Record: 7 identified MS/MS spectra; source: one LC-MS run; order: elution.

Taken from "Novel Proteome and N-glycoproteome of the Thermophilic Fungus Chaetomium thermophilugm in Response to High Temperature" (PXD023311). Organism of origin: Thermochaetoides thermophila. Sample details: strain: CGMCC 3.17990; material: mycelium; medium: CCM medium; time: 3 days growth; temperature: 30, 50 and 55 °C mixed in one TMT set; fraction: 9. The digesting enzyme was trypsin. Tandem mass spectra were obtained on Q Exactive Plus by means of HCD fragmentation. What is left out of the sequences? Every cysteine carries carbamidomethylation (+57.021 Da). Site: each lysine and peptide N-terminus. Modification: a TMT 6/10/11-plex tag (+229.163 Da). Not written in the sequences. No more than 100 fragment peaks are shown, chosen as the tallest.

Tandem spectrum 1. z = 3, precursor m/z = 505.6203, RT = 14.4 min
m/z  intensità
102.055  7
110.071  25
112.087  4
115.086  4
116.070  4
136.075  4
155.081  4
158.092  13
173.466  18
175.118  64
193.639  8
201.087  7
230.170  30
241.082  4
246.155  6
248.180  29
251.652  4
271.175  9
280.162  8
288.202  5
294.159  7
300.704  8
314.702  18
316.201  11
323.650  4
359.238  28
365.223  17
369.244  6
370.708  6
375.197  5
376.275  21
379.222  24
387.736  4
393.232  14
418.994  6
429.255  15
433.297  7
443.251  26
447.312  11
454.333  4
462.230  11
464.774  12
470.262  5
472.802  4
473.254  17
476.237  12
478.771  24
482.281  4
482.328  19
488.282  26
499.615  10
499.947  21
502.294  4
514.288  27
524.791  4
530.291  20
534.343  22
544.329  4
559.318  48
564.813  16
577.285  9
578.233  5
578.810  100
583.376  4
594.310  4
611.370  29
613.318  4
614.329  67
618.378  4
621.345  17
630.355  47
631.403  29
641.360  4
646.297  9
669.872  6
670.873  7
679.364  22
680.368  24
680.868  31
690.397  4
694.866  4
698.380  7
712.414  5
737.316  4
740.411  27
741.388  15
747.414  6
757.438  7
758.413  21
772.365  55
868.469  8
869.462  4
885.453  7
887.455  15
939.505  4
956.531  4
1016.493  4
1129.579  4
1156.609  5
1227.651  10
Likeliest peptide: RIEEQAAEAIR, near certain, 99%
Order taken from the database: none
Identified fragments:
102.055: immonium E
112.087: immonium R-NH3
158.092: y1-NH3
175.118: y1
193.639: b1++
201.087: int. AE
230.170: whole tag
271.175: y2-NH3
280.162: y5++
288.202: y2
314.702: b3++
359.238: y3
370.708: b4-NH3++
379.222: b4++
443.251: b5++
470.262: b6-NH3++
478.771: b6++
482.328: b2-NH3
488.282: y4
499.615: precursor-H2O+++
499.947: precursor-NH3+++
514.288: b7++
559.318: y5
578.810: b8++
611.370: b3-NH3
614.329: b9++
630.355: y6
670.873: b10++
740.411: b4-NH3
741.388: y7-NH3
757.438: b4
758.413: y7
868.469: b5-NH3
887.455: y8
939.505: b6-NH3
956.531: b6
1016.493: y9
1129.579: y10
1156.609: b8
1227.651: b9

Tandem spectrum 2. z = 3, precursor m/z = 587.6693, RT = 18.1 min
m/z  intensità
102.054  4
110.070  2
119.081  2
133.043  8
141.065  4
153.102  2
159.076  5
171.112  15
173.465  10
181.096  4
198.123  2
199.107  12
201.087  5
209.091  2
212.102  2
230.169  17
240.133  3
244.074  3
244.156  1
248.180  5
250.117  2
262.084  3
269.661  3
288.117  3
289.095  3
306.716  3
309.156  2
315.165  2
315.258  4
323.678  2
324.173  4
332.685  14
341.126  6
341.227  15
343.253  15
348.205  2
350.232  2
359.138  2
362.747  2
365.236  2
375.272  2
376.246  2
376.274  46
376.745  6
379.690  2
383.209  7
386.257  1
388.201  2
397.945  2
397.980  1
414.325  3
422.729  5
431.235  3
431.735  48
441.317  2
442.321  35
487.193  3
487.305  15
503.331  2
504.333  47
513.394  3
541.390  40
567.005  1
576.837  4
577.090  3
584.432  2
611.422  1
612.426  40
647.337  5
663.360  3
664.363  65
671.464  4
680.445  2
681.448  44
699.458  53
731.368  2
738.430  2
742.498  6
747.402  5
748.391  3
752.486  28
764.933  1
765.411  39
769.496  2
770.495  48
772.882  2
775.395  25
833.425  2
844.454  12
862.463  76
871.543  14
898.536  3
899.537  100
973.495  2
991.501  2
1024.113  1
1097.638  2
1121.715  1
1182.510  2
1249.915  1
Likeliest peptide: LVVASAEPTCQK, near certain, 99%
Order taken from the database: none
Identified fragments:
102.054: immonium E
133.043: immonium C(cam)
141.065: int. AS-H2O
159.076: int. AS
171.112: int. VA
181.096: int. PT-H2O
199.107: int. PT
201.087: int. AE
230.169: whole tag
244.074: int. TC-H2O
244.156: y2-NH3++
262.084: int. TC
288.117: int. SAE
289.095: int. CQ
315.258: a1
324.173: y3-NH3++
332.685: y3++
341.126: int. PTC-H2O
343.253: b1
359.138: int. PTC
376.274: y1
383.209: y4++
414.325: a2
422.729: y5-H2O++
431.735: y5++
442.321: b2
487.193: int. PTCQ
487.305: y2-NH3
504.333: y2
513.394: a3
541.390: b3
584.432: a4
612.426: b4
647.337: y3-NH3
664.363: y3
671.464: a5
681.448: b5-H2O
699.458: b5
742.498: a6
747.402: y4-H2O
748.391: y4-NH3
752.486: b6-H2O
765.411: y4
770.495: b6
844.454: y5-H2O
862.463: y5
871.543: a7
899.537: b7
973.495: y6-H2O
991.501: y6
1097.638: b9

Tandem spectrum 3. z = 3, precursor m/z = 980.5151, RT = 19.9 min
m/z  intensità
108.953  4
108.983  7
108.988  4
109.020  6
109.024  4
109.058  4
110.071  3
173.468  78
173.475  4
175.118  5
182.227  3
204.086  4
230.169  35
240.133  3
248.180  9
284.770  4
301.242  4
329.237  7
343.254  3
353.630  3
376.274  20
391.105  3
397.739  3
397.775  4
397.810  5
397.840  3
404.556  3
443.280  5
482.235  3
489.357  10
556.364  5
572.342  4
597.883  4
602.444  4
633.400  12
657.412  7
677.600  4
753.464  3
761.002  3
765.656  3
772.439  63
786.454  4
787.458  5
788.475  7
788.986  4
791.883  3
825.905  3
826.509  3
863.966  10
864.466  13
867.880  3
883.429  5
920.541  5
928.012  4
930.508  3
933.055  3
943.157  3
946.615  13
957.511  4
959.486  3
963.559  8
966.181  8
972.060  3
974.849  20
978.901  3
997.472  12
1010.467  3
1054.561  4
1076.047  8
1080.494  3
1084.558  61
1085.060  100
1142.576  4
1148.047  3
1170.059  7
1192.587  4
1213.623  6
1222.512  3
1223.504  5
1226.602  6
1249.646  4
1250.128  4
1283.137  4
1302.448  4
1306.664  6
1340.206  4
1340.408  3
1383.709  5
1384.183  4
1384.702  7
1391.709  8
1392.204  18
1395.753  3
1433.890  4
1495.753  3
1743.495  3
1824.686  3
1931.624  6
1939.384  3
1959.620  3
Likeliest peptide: VNLTDPSGAEHREENDTATAILK, very likely, 90%
Order taken from the database: P6-E10, H11-D16, T17-A20
Identified fragments:
110.071: immonium H
230.169: whole tag
301.242: a1
329.237: b1
376.274: y1
443.280: b2
489.357: y2
556.364: b3
602.444: y3
657.412: b4
772.439: b5
863.966: y13++
864.466: y13++ M+1
946.615: y7
974.849: precursor-NH3+++
997.472: b16++
1076.047: y18-NH3++
1084.558: y18++
1085.060: y18++ M+1
1192.587: y20++
1213.623: b10

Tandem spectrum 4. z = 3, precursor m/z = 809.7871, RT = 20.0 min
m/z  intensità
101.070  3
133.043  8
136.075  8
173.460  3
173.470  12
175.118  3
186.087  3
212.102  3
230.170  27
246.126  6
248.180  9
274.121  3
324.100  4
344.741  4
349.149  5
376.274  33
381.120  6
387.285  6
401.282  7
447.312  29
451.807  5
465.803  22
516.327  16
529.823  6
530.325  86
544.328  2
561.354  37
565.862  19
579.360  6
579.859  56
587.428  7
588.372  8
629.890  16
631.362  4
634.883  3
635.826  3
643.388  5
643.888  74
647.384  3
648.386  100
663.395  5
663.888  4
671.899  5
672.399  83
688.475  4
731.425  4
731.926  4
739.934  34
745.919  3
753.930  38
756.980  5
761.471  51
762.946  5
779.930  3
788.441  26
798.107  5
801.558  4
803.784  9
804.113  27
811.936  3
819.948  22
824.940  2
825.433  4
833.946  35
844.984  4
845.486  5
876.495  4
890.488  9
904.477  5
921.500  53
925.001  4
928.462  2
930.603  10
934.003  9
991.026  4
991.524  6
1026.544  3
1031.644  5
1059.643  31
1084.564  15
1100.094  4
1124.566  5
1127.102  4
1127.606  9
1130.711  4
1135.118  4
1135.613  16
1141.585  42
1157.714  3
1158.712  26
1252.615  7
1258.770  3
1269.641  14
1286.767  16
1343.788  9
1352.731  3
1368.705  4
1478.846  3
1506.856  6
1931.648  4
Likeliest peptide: KTIEEVQGYCLSNAK, near certain, 99%
Order taken from the database: none
Identified fragments:
101.070: immonium Q
133.043: immonium C(cam)
136.075: immonium Y
186.087: int. QG
230.170: whole tag
246.126: int. CL-CO
274.121: int. CL
324.100: int. YC
344.741: b2++
349.149: int. QGY
376.274: y1
381.120: int. GYC
401.282: b3++
447.312: y2
465.803: b4++
530.325: b5++
544.328: y3-NH3
561.354: y3
579.859: b6++
587.428: b1
631.362: y4-NH3
634.883: b7-H2O++
643.888: b7++
648.386: y4
663.395: b8-H2O++
663.888: b8-NH3++
672.399: b8++
688.475: b2
753.930: b9++
761.471: y5
801.558: b3
803.784: precursor-H2O+++
804.113: precursor-NH3+++
824.940: b10-H2O++
825.433: b10-NH3++
833.946: b10++
890.488: b11++
904.477: y6-NH3
921.500: y6
925.001: b12-H2O++
930.603: b4
934.003: b12++
991.026: b13++
991.524: b13++ M+1
1026.544: b14++
1031.644: a5
1059.643: b5
1084.564: y7
1124.566: y8-NH3
1130.711: a6
1141.585: y8
1158.712: b6
1252.615: y9-NH3
1258.770: a7
1269.641: y9
1286.767: b7
1343.788: b8
1368.705: y10
1506.856: b9

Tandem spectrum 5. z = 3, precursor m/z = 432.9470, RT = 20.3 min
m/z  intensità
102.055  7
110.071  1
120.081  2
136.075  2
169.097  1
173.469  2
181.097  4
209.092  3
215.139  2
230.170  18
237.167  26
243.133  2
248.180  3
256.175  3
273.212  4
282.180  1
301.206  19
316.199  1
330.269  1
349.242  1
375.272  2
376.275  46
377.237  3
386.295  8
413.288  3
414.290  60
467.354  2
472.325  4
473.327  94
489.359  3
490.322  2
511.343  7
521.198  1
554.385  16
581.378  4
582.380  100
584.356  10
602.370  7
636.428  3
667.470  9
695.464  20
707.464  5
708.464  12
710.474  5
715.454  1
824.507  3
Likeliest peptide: AIPAIEPK, near certain, 99%
Order taken from the database: none
Identified fragments:
102.055: immonium E
169.097: int. PA
215.139: int. IE-CO
230.170: whole tag
237.167: y2++
243.133: int. IE
273.212: a1
282.180: int. IPA
301.206: b1
376.275: y1
386.295: a2
414.290: b2
473.327: y2
511.343: b3
554.385: a4
582.380: b4
584.356: y3-H2O
602.370: y3
667.470: a5
695.464: b5
715.454: y4
824.507: b6

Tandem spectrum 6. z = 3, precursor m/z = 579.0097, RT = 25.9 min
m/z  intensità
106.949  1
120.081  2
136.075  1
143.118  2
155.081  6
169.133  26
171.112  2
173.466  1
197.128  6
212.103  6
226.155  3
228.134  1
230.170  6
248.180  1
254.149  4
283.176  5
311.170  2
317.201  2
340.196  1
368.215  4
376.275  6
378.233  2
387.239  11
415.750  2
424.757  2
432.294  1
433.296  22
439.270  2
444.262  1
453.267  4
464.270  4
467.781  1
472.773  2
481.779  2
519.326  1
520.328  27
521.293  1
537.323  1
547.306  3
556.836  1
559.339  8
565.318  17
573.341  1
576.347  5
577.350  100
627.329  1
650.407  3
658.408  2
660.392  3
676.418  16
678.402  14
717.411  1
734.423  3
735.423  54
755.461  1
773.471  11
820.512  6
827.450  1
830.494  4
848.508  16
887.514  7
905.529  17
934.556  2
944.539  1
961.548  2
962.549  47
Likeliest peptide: SFTIGIGGPVGSGK, near certain, 99%
Order taken from the database: none
Identified fragments:
120.081: immonium F
143.118: int. IG-CO
155.081: int. GP
169.133: int. PV-CO
171.112: int. IG
197.128: int. PV
212.103: int. GGP
228.134: int. GIG
230.170: whole tag
254.149: int. GPV
311.170: int. GGPV
317.201: b1
376.275: y1
378.233: y6-H2O++
387.239: y6++
415.750: y7++
433.296: y2
444.262: y8++
464.270: b2
520.328: y3
537.323: a3
547.306: b3-H2O
559.339: y4-H2O
565.318: b3
577.350: y4
650.407: a4
658.408: y5-H2O
660.392: b4-H2O
676.418: y5
678.402: b4
717.411: b5-H2O
735.423: b5
755.461: y6-H2O
773.471: y6
820.512: a6
830.494: y7
848.508: b6
887.514: y8
905.529: b7
934.556: a8
944.539: b8-H2O
962.549: b8

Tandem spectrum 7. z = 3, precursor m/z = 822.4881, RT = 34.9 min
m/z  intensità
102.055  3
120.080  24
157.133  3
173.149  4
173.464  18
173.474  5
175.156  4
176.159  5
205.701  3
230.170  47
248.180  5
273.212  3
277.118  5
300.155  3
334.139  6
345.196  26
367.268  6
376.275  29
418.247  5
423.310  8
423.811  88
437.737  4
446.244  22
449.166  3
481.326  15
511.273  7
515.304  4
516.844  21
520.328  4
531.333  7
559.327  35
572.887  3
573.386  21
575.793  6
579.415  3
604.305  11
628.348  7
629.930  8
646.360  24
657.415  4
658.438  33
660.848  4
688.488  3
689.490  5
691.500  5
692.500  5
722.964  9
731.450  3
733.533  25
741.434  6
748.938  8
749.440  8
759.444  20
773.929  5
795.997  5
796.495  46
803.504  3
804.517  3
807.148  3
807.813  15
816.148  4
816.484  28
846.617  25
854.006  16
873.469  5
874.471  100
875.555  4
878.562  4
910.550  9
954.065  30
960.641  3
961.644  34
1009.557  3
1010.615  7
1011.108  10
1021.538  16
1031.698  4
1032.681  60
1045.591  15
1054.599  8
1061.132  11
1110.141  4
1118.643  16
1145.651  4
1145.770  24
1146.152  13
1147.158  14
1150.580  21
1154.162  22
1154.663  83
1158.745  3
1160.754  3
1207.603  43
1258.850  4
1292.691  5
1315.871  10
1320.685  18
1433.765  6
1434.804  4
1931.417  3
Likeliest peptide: DTISLDFEGLIADIKK, near certain, 99%
Order taken from the database: none
Identified fragments:
102.055: immonium E
120.080: immonium F
230.170: whole tag
277.118: int. FE
300.155: int. EGL
334.139: int. FEG
345.196: b1
367.268: y2++
376.275: y1
418.247: a2
423.811: y3++
446.244: b2
449.166: int. DFEG
481.326: y4++
516.844: y5++
531.333: a3
559.327: b3
573.386: y6++
628.348: b4-H2O
629.930: y7++
646.360: b4
657.415: int. ADIK
658.438: y8++
722.964: y9++
731.450: a5
733.533: y2
741.434: b5-H2O
759.444: b5
796.495: y10++
816.484: precursor-H2O+++
846.617: y3
854.006: y11++
874.471: b6
910.550: y12++
954.065: y13++
961.644: y4
1010.615: y14++
1021.538: b7
1032.681: y5
1045.591: b15++
1061.132: y15++
1145.770: y6
1150.580: b8
1207.603: b9
1258.850: y7
1292.691: a10
1315.871: y8
1320.685: b10
1433.765: b11